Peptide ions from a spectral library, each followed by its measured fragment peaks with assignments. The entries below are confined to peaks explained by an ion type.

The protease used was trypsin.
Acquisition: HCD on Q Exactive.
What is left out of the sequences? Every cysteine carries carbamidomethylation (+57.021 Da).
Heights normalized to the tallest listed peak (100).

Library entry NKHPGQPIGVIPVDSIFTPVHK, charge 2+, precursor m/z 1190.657
225.13 : 20% [b2-H2O]
226.12 : 14% [b2-NH3]
235.12 : 31% [int. HP]
243.14 : 36% [b2]
266.16 : 37% [y2-H2O]
283.14 : 38% [int. PGQ]
284.17 : 69% [y2]
312.16 : 16% [int. PVD]
334.19 : 15% [int. PVH]
362.19 : 100% [b3-H2O]
367.23 : 15% [int. PIGV]
380.20 : 51% [b3]
399.19 : 9% [int. PVDS]
420.20 : 9% [int. HPGQ]
462.28 : 10% [y4-H2O]
480.29 : 93% [y4]
493.28 : 14% [int. PGQPI]
581.34 : 21% [y5]
644.32 : 19% [b6-H2O]
645.31 : 9% [b6-NH3]
662.34 : 45% [b6]
728.41 : 17% [y6]
872.47 : 12% [b8]
928.52 : 37% [y8]
1001.06 : 10% [y19²⁺]
1028.56 : 16% [b10]
1061.09 : 19% [y20-NH3²⁺]
1141.65 : 30% [b11]
1182.15 : 21% [precursor-NH3²⁺]
1182.65 : 42% [precursor-NH3²⁺ isotope]
1239.67 : 58% [y11]
1240.68 : 60% [y11 isotope]
1352.76 : 13% [y12]
1353.76 : 18% [y12 isotope]
1452.80 : 16% [b14]
1508.85 : 17% [y14]
1509.85 : 25% [y14 isotope]
1718.98 : 40% [y16]
1719.99 : 64% [y16 isotope]
1884.01 : 13% [b18-NH3]
1901.04 : 8% [b18]
1902.03 : 17% [b18 isotope]
1984.11 : 9% [y19-NH3]
2001.12 : 37% [y19]
Estimated probability: 99%

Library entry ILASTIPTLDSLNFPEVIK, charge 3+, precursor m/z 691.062
147.11 : 42% [y1]
171.11 : 28% [int. PT-CO]
173.13 : 32% [int. SL-CO]
181.10 : 22% [int. PT-H2O]
183.15 : 19% [int. IP-CO]
185.13 : 15% [int. LA]
185.16 : 12% [int. VI-CO]
187.14 : 14% [int. TI-CO]
199.11 : 31% [int. PT]
199.18 : 100% [a2]
201.12 : 42% [int. SL]
211.14 : 11% [int. IP]
213.16 : 11% [int. VI]
215.14 : 14% [int. TI]
227.10 : 47% [int. PE]
227.18 : 75% [b2]
228.13 : 14% [int. LN]
229.12 : 23% [int. LD]
260.20 : 23% [y2]
298.21 : 17% [b3]
326.17 : 55% [int. PEV]
359.26 : 11% [y3]
373.21 : 13% [int. LAST]
427.22 : 48% [int. PTLD]
439.25 : 14% [int. PEVI]
468.28 : 34% [b5-H2O]
473.24 : 11% [int. FPEV]
486.29 : 28% [b5]
514.25 : 16% [int. PTLDS]
581.37 : 18% [b6-H2O]
585.36 : 89% [y5]
599.38 : 17% [b6]
728.39 : 17% [y13-NH3²⁺]
732.43 : 43% [y6]
846.47 : 61% [y7]
959.56 : 12% [y8]
1046.59 : 18% [y9]
1161.61 : 18% [y10]
1274.70 : 11% [y11]
1472.80 : 16% [y13]
Estimated probability: 99%

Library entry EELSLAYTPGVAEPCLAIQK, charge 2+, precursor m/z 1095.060
173.13 : 8% [int. LS-CO]
183.11 : 13% [int. LS-H2O]
201.09 : 9% [int. AE]
201.12 : 17% [int. LS]
231.10 : 11% [a2]
241.08 : 9% [b2-H2O]
254.15 : 15% [int. PGV]
258.09 : 17% [int. PC]
258.14 : 12% [y2-NH3]
259.09 : 40% [b2]
265.12 : 8% [int. YT]
272.16 : 13% [int. SLA]
275.17 : 9% [y2]
312.15 : 14% [int. ELS-H2O]
325.19 : 10% [int. PGVA]
330.17 : 8% [int. ELS]
336.15 : 8% [int. AYT]
354.17 : 15% [b3-H2O]
371.17 : 22% [int. PCL]
388.25 : 11% [y3]
441.20 : 38% [b4-H2O]
442.21 : 35% [int. PCLA]
454.23 : 21% [int. PGVAE]
459.21 : 11% [b4]
459.29 : 16% [y4]
554.28 : 11% [b5-H2O]
555.30 : 20% [int. PCLAI]
572.38 : 7% [y5]
625.32 : 12% [b6-H2O]
643.33 : 8% [b6]
683.36 : 8% [int. PCLAIQ]
829.46 : 86% [y7]
958.50 : 11% [y8]
1029.54 : 19% [y9]
1185.63 : 9% [y11]
1282.68 : 100% [y12]
1383.73 : 25% [y13]
1384.73 : 29% [y13 isotope]
1546.79 : 15% [y14]
1547.80 : 20% [y14 isotope]
1617.83 : 10% [y15]
1618.83 : 13% [y15 isotope]
Estimated probability: 99%

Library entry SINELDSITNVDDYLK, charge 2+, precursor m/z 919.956
129.10 : 14% [y1-H2O]
130.09 : 9% [y1-NH3]
136.08 : 18% [imm. Y]
147.11 : 18% [y1]
173.13 : 94% [a2]
201.12 : 48% [b2]
216.10 : 31% [int. TN]
226.08 : 31% [int. NE-H2O]
228.13 : 8% [int. IN]
244.09 : 100% [int. NE]
260.20 : 17% [y2]
298.14 : 11% [b3-NH3]
315.17 : 52% [b3]
339.17 : 9% [int. INE-H2O]
357.18 : 39% [int. INE]
394.12 : 7% [int. DDY]
416.21 : 12% [a4]
423.26 : 26% [y3]
426.20 : 19% [b4-H2O]
427.18 : 16% [b4-NH3]
444.21 : 51% [b4]
472.20 : 17% [int. NELD]
529.30 : 8% [a5]
538.29 : 31% [y4]
540.27 : 8% [b5-NH3]
557.29 : 8% [b5]
653.31 : 36% [y5]
672.32 : 8% [b6]
752.38 : 17% [y6]
866.43 : 28% [y7]
967.47 : 89% [y8]
1080.56 : 22% [y9]
1167.59 : 54% [y10]
1264.61 : 10% [y11-H2O]
1282.62 : 93% [y11]
1395.70 : 36% [y12]
1524.74 : 12% [y13]
1638.78 : 10% [y14]
Estimated probability: 99%